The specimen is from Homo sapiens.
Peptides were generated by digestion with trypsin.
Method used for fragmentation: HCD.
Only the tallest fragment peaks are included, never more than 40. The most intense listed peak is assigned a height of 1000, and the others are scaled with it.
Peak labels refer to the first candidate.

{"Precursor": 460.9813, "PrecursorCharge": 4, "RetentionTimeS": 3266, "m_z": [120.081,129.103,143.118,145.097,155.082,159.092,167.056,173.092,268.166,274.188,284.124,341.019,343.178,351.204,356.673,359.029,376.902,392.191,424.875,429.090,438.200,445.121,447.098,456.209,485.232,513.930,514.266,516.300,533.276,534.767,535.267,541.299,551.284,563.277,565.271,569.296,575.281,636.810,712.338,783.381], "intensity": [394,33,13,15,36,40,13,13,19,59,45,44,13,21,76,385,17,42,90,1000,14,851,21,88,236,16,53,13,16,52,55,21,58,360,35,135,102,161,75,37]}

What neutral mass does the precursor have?
1839.896 Da; that is (m/z − 1.00728) times 4.

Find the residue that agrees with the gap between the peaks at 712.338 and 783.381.
The residue matching the gap of 71.043 is alanine (A), residue mass 71.037.

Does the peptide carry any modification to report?
Yes; deamidation on N13.

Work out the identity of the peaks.
imm. F (120.081); a2 (145.097); b2-H2O (155.082); imm. W (159.092); b2 (173.092); int PGL (268.166); y2 (274.188); b3-H2O (284.124); int GVW (343.178); y6++ (356.673); y7++ (392.191); y11+++ (424.875); b5-H2O (438.200); b5 (456.209); y8++ (485.232); y14+++ (513.930); y9++ (534.767); y9++ iso1 (535.267); a6 (541.299); b6-H2O (551.284); y10++ (563.277); b6 (569.296); y5 (575.281); y11++ (636.810); y6 (712.338); y7 (783.381)

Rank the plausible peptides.
ATEPGLFGVWAHN(+0.98)GEVR (very strong, 99%)